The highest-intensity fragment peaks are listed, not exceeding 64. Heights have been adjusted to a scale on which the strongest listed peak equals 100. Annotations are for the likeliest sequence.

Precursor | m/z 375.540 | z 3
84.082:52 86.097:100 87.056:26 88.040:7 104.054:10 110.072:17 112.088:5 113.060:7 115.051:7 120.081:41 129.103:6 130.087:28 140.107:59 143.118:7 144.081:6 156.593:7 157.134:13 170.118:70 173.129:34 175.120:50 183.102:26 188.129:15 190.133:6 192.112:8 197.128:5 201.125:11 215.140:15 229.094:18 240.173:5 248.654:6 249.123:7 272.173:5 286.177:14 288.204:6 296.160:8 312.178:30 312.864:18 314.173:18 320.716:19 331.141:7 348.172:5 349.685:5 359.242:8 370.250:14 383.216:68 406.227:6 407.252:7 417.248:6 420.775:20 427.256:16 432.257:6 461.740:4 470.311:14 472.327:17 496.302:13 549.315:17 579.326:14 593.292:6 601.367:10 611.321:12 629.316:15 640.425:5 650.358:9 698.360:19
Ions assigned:
y_1: 175.12
y_2: 312.18
y_2++: 156.59
y_3: 383.22
y_3++: 192.11
y_4: 496.30
y_4++: 248.65
y_6: 698.36
y_6++: 349.69
y_7++: 406.23
b_2: 314.17
b_3: 427.26
b_5: 629.32
y_8-H2O++: 461.74
b_2-H2O: 296.16
a_1: 157.13
a_2: 286.18
imm(L/I): 86.10
imm(D): 88.04
imm(H): 110.07
imm(R-NH3): 112.09
Peptide: K[+56.0262]ELSDIAHR
How sure: 75%
Other contenders: [+56.0262]-KELSDIAHR 10%
Localization is not certain.
Source protein: Fructose-bisphosphate aldolase A (ALDOA, P04075) | Residues: 14-22 | Organism: Homo sapiens | Measured neutral mass: 1123.598 Da

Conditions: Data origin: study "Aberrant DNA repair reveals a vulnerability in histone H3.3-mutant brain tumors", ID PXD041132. Organism(s): Homo sapiens. The sample: strain: U2OS; material: cells (histone gel bands from total extract). Enzyme used for proteolysis: trypsin. Mass spectrometer Q Exactive HF, fragmentation HCD.